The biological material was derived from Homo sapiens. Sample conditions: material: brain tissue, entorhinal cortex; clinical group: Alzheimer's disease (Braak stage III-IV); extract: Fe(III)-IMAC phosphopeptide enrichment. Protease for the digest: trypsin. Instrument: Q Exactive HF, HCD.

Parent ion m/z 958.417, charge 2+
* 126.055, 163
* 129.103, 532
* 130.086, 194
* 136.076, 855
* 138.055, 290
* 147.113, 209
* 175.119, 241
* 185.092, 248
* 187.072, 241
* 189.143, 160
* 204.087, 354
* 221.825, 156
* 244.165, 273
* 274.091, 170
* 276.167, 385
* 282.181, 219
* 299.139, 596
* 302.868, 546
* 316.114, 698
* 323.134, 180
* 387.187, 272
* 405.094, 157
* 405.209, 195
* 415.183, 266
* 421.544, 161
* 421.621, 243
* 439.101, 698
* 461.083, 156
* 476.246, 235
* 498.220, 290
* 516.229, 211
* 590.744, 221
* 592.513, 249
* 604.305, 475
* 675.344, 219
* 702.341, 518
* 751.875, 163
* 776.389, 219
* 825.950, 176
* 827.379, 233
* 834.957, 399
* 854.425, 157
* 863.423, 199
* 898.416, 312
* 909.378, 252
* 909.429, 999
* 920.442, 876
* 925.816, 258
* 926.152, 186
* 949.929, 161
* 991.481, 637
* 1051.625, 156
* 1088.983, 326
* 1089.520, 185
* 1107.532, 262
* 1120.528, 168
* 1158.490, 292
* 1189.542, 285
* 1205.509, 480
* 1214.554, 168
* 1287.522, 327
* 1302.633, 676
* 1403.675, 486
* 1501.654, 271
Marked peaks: 909.429: prec-98^2+, 920.442: y(10), 316.114: b(3), 1302.633: y(14)-98, 991.481: y(11), 702.341: y(15)-98^2+, 1403.675: y(15)-98, 604.305: y(6), 276.167: y(2), 1287.522: y(13), 898.416: b(9)-98, 498.220: b(5)-18, 1189.542: y(13)-98, 387.187: a(4), 1501.654: y(15), 415.183: b(4), 187.072: b(2), 175.119: y(1), 476.246: y(4), 827.379: b(8)-98, 675.344: y(7), 776.389: y(8), 516.229: b(5), 863.423: y(9), 405.209: y(3), 1214.554: b(13)-98, 1120.528: y(12), 751.875: y(16)-98^2+
Candidate: ADEVTLS[Phospho]EAGSTAGAAETR
Chance of being right: 0.99
Modified residues: phosphorylation on S7
Calculated monoisotopic mass: 1914.8208 Da
Share of listed intensity explained: 50%
Protein: Paralemmin-1 (PALM, O75781)
Residues: 239-257
Taxon: Homo sapiens
Measured neutral mass: 1914.819 Da